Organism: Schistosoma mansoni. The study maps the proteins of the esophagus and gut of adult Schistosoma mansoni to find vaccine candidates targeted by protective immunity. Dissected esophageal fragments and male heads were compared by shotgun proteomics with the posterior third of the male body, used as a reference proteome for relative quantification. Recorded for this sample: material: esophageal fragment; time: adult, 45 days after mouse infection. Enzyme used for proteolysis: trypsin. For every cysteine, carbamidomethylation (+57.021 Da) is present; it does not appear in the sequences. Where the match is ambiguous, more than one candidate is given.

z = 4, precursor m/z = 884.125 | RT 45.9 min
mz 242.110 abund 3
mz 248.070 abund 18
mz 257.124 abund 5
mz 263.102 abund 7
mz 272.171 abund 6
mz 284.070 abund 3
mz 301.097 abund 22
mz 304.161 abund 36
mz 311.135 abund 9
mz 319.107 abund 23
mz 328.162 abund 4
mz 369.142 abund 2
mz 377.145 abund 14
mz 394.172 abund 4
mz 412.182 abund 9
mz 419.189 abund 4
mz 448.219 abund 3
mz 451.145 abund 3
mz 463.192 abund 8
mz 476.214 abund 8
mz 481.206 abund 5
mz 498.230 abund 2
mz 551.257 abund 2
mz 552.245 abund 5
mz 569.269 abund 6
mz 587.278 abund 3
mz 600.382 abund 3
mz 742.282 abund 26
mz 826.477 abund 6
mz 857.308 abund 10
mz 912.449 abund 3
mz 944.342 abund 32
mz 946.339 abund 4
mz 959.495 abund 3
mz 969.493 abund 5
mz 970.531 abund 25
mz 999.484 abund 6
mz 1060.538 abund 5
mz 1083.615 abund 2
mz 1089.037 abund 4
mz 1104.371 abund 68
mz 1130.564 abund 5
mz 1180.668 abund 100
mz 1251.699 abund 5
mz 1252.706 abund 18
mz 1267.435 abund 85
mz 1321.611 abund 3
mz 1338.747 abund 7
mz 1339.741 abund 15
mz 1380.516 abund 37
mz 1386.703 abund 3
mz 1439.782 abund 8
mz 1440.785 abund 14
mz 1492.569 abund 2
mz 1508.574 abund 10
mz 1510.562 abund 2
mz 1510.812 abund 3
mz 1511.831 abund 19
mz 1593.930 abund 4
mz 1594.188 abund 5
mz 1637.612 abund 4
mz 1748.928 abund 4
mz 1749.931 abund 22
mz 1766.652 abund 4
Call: CSACTTSLADRPFATKEEQLYCSDCYDER - probable
PTMs: only the fixed ones
Elemental formula: C144H221N41O55S4
Matched intensity: 47%
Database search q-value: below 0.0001
Precursor neutral mass: 3532.471 Da
Marked peaks: {"304.161": "y2", "419.189": "y3", "742.282": "y5", "857.308": "y6", "944.342": "y7", "1104.371": "y8", "1267.435": "y9", "1380.516": "y10", "1508.574": "y11", "1637.612": "y12", "1766.652": "y13", "248.070": "b2", "319.107": "b3", "301.097": "b3-H2O"}
Probably mixed in: QQATSAPISGPEAAALVR (2+), giving b2 257.124, b3 328.162, b6 587.278, y6 600.382, y8 826.477, y10 970.531, y11 1083.615, y12 1180.668, y13 1251.699, y15 1439.782, y16 1510.812